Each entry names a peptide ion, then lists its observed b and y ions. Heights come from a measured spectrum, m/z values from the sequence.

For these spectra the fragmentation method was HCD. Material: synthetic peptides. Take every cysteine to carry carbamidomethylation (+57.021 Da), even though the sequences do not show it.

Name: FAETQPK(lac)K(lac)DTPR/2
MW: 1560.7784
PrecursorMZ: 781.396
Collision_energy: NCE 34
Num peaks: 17
175.119 6 y1+
219.113 19 b2+
272.172 7 y2+
348.155 9 b3+
373.219 12 y3+
444.743 1 y6++
449.203 4 b4+
488.246 5 y4+
493.269 14 y7++
577.262 1 b5+
688.362 8 y5+
888.479 4 y6+
985.531 100 y7+
1113.590 12 y8+
1214.638 13 y9+
1343.680 5 y10+
1414.717 1 y11+

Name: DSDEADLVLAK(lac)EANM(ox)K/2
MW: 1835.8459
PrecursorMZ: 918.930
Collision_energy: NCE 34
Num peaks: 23
147.113 14 y1+
203.066 25 b2+
294.148 30 y2+
318.093 43 b3+
408.191 48 y3+
447.136 41 b4+
479.228 54 y4+
518.173 42 b5+
608.271 52 y5+
615.298 3 b11++
633.200 57 b6+
746.284 45 b7+
808.387 56 y6+
845.352 22 b8+
861.417 4 y15++
879.424 74 y7+
958.436 4 b9+
992.508 100 y8+
1029.474 3 b10+
1091.577 46 y9+
1204.661 14 y10+
1319.688 18 y11+
1390.725 10 y12+

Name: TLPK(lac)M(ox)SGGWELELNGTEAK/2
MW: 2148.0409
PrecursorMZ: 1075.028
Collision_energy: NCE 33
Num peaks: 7
147.113 17 y1+
215.139 13 b2+
218.150 38 y2+
347.193 10 y3+
448.240 12 y4+
505.262 100 y5+
1046.498 6 b9+

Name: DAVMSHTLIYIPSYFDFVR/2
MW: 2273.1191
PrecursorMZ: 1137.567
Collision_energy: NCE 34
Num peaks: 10
175.119 60 y1+
187.071 37 b2+
286.140 38 b3+
421.256 39 y3+
855.403 55 b8+
1030.499 100 y8+
1306.647 74 y10+
1419.731 59 y11+
1532.815 38 y12+
1633.862 45 y13+

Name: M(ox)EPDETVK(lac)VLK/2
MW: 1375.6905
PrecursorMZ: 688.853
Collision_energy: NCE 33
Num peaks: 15
147.113 18 y1+
260.197 12 y2+
277.085 27 b2+
359.265 7 y3+
374.138 3 b3+
550.814 41 y9++
559.381 20 y4+
658.450 10 y5+
759.497 13 y6+
818.324 1 b7+
888.540 21 y7+
1003.567 22 y8+
1018.440 2 b8+
1100.620 100 y9+
1229.662 3 y10+

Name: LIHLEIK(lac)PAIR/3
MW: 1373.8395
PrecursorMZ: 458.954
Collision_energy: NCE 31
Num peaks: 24
175.119 10 y1+
182.621 1 b3++
227.175 1 b2+
228.650 13 y4++
288.203 3 y2+
303.684 1 b5++
328.708 2 y5++
359.240 7 y3+
364.234 13 b3+
385.250 1 y6++
456.293 100 y4+
460.284 1 b7++
477.318 7 b4+
508.811 1 b8++
574.843 1 y9++
606.361 28 b5+
631.385 1 y10++
656.409 3 y5+
719.445 21 b6+
769.493 1 y6+
898.536 1 y7+
919.561 1 b7+
1011.620 1 y8+
1087.651 1 b9+

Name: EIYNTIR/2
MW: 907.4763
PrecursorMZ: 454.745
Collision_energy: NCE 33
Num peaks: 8
175.119 37 y1+
243.134 6 b2+
288.203 11 y2+
333.682 2 y5++
389.251 28 y3+
503.294 60 y4+
666.357 100 y5+
779.441 3 y6+

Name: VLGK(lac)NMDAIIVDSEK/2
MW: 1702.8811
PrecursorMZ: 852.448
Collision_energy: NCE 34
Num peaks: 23
147.113 27 y1+
213.160 39 b2+
270.181 8 b3+
276.155 10 y2+
363.187 48 y3+
470.297 10 b4+
478.214 65 y4+
495.261 46 y9++
577.283 88 y5+
584.340 5 b5+
690.367 83 y6+
715.381 4 b6+
717.861 4 y12++
803.451 40 y7+
830.408 5 b7+
874.488 44 y8+
901.445 9 b8+
989.515 63 y9+
1014.529 10 b9+
1120.555 62 y10+
1234.598 100 y11+
1434.714 6 y12+
1491.736 49 y13+

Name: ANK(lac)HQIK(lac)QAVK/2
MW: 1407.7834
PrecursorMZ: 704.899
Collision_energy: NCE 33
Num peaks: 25
147.113 69 y1+
186.087 13 b2+
246.181 43 y2+
317.218 41 y3+
386.203 74 b3+
445.277 27 y4+
482.764 29 b7++
512.301 50 y8++
523.262 44 b4+
546.793 46 b8++
582.312 38 b9++
612.359 51 y9++
631.846 4 b10++
645.393 58 y5+
651.321 77 b5+
669.380 21 y10++
758.477 57 y6+
764.405 67 b6+
886.536 84 y7+
964.521 49 b7+
1023.595 100 y8+
1092.580 37 b8+
1163.617 51 b9+
1223.711 10 y9+
1262.685 23 b10+

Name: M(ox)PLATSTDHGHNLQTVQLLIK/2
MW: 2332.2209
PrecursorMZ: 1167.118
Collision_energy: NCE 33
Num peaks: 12
147.113 28 y1+
245.095 39 b2+
260.197 28 y2+
358.180 51 b3+
429.217 36 b4+
486.365 25 y4+
614.424 25 y5+
860.410 64 b16++
924.439 100 b17++
980.981 30 b18++
1037.523 42 b19++
1164.510 32 b11+

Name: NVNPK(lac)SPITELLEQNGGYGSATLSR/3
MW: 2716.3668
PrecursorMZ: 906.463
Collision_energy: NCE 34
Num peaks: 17
175.119 85 y1+
214.119 66 b2+
262.151 32 y2+
328.162 22 b3+
375.235 15 y3+
476.283 25 y4+
547.320 41 y5+
625.330 23 b5+
634.352 16 y6+
691.373 100 y7+
854.437 25 y8+
911.458 49 y9+
968.480 87 y10+
1082.522 100 y11+
1210.581 66 y12+
1339.624 62 y13+
1452.708 24 y14+

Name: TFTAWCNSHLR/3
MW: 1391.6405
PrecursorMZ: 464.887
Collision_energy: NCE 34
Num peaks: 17
175.119 27 y1+
213.135 3 y3++
249.123 16 b2+
256.651 1 y4++
288.203 20 y2+
313.672 2 y5++
350.171 2 b3+
393.687 12 y6++
425.262 17 y3+
486.727 16 y7++
512.294 20 y4+
522.246 7 y8++
572.769 3 y9++
626.337 49 y5+
786.368 100 y6+
972.447 42 y7+
1043.484 8 y8+